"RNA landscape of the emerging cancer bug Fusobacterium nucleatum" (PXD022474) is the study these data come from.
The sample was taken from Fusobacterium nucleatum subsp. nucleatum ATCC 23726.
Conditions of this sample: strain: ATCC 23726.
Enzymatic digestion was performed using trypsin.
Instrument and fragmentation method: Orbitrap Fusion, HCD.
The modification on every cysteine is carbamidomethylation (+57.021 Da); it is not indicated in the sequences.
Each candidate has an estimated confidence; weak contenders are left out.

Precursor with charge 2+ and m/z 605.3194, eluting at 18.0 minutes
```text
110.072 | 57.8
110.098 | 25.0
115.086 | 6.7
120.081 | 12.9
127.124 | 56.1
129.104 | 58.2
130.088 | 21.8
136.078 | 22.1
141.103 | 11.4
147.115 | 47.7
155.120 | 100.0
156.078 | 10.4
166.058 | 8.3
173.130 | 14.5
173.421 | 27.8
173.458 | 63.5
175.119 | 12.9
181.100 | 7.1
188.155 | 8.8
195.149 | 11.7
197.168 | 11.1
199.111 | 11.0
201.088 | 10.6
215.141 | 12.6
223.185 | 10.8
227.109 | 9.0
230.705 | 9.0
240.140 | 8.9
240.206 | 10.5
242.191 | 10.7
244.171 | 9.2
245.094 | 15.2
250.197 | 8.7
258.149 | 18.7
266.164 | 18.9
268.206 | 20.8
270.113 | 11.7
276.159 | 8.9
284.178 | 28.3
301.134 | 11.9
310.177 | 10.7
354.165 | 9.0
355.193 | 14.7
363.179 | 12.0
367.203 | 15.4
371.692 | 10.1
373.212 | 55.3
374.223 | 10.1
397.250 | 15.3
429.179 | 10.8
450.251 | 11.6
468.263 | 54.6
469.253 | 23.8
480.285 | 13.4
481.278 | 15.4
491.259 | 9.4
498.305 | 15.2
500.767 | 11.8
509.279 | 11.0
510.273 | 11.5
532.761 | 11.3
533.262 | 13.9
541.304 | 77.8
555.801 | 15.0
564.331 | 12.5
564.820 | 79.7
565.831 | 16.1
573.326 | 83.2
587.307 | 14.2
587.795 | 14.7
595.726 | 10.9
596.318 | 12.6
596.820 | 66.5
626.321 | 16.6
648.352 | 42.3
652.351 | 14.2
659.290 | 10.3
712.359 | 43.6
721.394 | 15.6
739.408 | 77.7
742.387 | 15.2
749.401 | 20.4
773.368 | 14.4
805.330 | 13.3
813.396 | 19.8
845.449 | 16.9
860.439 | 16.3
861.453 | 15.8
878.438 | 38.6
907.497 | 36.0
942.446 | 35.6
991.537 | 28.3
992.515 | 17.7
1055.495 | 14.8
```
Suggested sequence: [Delta:H(2)C(2)]-KLETPM[Oxidation]PSHK
P(correct): 80%
Neutral mass: 1208.624 Da
What each peak is:
| m/z | ion |
|---|---|
| 147.115 | y_1 +K |
| 284.178 | y_2 +H |
| 468.263 | y_4 +PS |
| 712.359 | y_6 +PM[Oxidation] |
| 813.396 | y_7 +T |
| 942.446 | y_8 +E |
| 155.120 | b_1 +[Delta:H(2)C(2)]-K |
| 268.206 | b_2 +L |
| 397.250 | b_3 +E |
| 498.305 | b_4 +T |
| 742.387 | b_6 +PM[Oxidation] |
| 371.692 | b_6^2 |
| 129.104 | y_1-18 |
| 130.088 | y_1-17 |
| 266.164 | y_2-18 |
| 450.251 | y_4-18 |
| 648.352 | y_6-64 |
| 749.401 | y_7-64 |
| 991.537 | y_9-64 |
| 250.197 | b_2-18 |
| 480.285 | b_4-18 |
| 481.278 | b_4-17 |
| 363.179 | b_6-17^2 |
| 127.124 | a_1 |
| 240.206 | a_2 |
| 573.326 | parent-64^2 |
| 596.318 | parent-18^2 |
| 596.820 | parent-17^2 |
| 110.072 | immonium H |